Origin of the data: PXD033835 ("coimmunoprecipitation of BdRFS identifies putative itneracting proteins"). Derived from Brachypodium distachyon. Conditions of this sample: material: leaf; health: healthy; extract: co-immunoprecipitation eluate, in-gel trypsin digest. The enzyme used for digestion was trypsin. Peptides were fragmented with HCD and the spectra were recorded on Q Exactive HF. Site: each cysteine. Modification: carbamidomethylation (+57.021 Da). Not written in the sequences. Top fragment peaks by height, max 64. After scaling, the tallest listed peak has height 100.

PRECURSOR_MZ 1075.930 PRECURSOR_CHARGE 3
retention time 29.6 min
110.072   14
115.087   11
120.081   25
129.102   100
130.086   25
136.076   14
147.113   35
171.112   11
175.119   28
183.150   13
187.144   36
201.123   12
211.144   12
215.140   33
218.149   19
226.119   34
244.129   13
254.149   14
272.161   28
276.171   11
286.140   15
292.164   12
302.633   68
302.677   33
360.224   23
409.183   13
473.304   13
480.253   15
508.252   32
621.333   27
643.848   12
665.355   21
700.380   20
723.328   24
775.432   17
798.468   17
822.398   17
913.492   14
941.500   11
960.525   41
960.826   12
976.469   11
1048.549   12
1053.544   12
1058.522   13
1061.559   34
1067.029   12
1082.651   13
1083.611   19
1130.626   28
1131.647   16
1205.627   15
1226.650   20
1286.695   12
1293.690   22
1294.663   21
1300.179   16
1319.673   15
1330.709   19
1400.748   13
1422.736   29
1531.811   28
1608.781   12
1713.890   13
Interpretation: TIGIDKFGASAPAGIIYKEYGITAESVIAAAK
Assignment confidence: fairly confident, 90%
PTMs: none; Formula: C148H237N35O45; Intensity explained: 55%; Bonds covered: 15 of 31; Protein's organism: Brachypodium distachyon; Neutral mass: 3224.768 Da; Order taken from the database: T1-I2, I4-F7, G8-A11, P12-G14, Y17-K18, G21-I22, T23-V27
Assigned peaks: imm(F) at 120.08, y_1-H2O at 129.10, y_1-NH3 at 130.09, imm(Y) at 136.08, y_1 at 147.11, internal-IG at 171.11, a_2 at 187.14, y_2-NH3 at 201.12, b_2 at 215.14, y_2 at 218.15, internal-PAG at 226.12, internal-DK at 244.13, b_3-H2O at 254.15, b_3 at 272.16, internal-KF at 276.17, internal-GID at 286.14, internal-YK at 292.16, y_4 at 360.22, y_5 at 473.30, b_14++ at 643.85, b_15++ at 700.38, b_7 at 775.43, y_10 at 960.53, b_20++ at 1048.55, b_11 at 1061.56, y_12 at 1130.63, b_14 at 1286.70, y_13 at 1293.69, y_14 at 1422.74, b_31-NH3++ at 1531.81, y_16 at 1713.89